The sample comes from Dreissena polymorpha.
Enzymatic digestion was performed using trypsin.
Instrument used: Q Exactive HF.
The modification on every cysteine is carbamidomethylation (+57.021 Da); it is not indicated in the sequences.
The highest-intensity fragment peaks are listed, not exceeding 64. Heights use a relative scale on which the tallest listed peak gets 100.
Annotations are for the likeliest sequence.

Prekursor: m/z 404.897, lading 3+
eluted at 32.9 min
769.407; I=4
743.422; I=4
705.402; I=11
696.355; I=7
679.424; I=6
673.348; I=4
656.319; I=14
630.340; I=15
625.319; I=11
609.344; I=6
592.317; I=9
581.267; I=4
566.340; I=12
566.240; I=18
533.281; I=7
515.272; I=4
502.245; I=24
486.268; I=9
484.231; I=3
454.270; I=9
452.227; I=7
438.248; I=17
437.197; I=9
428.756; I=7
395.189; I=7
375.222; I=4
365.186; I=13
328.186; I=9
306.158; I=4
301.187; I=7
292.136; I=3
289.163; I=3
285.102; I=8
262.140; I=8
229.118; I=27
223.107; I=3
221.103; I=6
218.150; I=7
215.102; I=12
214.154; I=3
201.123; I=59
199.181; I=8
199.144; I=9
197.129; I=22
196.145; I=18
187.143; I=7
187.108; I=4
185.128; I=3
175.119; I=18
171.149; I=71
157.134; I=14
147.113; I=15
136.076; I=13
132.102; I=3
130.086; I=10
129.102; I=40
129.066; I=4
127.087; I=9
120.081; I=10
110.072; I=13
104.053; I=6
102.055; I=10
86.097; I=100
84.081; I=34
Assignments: no assignments
Sequence: none found
Observed mass: 1211.669 Da